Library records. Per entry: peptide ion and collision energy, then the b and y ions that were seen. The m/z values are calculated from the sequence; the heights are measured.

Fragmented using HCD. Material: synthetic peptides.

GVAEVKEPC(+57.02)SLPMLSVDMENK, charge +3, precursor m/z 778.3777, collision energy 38
1170.582 13 b(11)
1163.543 98 y(10)
1066.491 34 y(9)
1057.498 13 b(10)
935.450 100 y(8)
822.366 84 y(7)
735.334 45 y(6)
713.383 75 b(7)
636.266 83 y(5)
582.275 14 y(10)++
521.239 72 y(4)
456.245 11 b(5)
390.198 37 y(3)
357.177 57 b(4)
261.156 70 y(2)
228.134 65 b(3)
157.097 86 b(2)
147.113 42 y(1)

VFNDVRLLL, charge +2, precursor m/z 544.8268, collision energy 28
989.578 22 y(8)
957.552 8 b(8)
844.468 16 b(7)
842.509 100 y(7)
731.383 5 b(6)
728.466 18 y(6)
613.440 22 y(5)
514.371 8 y(4)
495.293 8 y(8)++
479.279 4 b(8)++
476.214 4 b(4)
422.737 10 b(7)++
421.758 1 y(7)++
366.195 4 b(6)++
361.187 3 b(3)
247.144 29 b(2)
245.186 5 y(2)
132.102 6 y(1)

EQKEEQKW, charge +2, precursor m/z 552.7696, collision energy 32
900.442 38 b(7)
847.431 100 y(6)
772.347 23 b(6)
719.336 60 y(5)
590.293 37 y(4)
515.246 38 b(4)
450.725 32 b(7)++
424.219 35 y(6)++
386.203 19 b(3)
333.192 80 y(2)
258.108 42 b(2)
205.097 96 y(1)

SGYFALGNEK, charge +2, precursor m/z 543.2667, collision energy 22
998.494 3 y(9)
941.473 9 y(8)
939.421 1 b(9)
778.409 100 y(7)
696.335 2 b(7)
639.314 17 b(6)
631.341 97 y(6)
560.304 57 y(5)
526.230 27 b(5)
499.751 3 y(9)++
471.240 43 y(8)++
455.193 20 b(4)
447.220 65 y(4)
390.198 8 y(3)
389.708 6 y(7)++
308.124 73 b(3)
276.155 3 y(2)
147.113 3 y(1)
145.061 8 b(2)